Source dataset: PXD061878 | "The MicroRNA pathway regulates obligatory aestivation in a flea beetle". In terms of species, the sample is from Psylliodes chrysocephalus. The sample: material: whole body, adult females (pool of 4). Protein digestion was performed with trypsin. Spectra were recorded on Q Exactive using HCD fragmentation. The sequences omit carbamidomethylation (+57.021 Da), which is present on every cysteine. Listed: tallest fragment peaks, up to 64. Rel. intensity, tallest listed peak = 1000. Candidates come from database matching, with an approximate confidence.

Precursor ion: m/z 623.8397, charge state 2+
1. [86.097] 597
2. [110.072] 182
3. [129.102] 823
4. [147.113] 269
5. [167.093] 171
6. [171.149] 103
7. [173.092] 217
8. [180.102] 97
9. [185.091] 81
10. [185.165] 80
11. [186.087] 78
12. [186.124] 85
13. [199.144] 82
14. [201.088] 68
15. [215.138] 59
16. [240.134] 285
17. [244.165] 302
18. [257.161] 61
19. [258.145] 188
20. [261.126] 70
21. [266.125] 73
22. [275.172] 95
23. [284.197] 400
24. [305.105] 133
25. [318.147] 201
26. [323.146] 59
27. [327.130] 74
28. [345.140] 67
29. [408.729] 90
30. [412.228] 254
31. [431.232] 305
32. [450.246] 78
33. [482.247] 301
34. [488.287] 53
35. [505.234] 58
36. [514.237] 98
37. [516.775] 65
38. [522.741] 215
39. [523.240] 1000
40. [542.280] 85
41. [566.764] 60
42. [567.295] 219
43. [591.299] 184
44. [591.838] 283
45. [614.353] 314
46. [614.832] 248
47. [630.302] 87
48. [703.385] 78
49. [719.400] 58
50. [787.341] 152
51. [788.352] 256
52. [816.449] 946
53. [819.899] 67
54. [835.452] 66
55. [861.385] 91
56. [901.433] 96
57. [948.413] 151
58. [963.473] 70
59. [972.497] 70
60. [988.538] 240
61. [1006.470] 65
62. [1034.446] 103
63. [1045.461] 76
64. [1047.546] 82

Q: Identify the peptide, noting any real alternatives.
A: IGIM[Oxidation]PGHIHQK
Confidence: 99%

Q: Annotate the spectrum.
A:
mz,ion
86.097,immonium L/I
110.072,immonium H
129.102,y1-H2O
147.113,y1
257.161,y2-H2O
258.145,y2-NH3
275.172,y2
284.197,b3
318.147,internal GIM[Oxidation]
408.729,y7(2+)
412.228,y3
431.232,b4
450.246,y8-CH4SO(2+)
482.247,y8(2+)
542.280,b10-NH3(2+)
567.295,y10(2+)
591.838,prec-CH4SO(2+)
614.832,prec-H2O(2+)
719.400,y6
816.449,y7
835.452,b8
963.473,y8
972.497,b9

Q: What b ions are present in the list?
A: b3, b4, b8 and b9.

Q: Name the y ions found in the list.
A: y1, y2, y3, y6, y7, y8 and y10.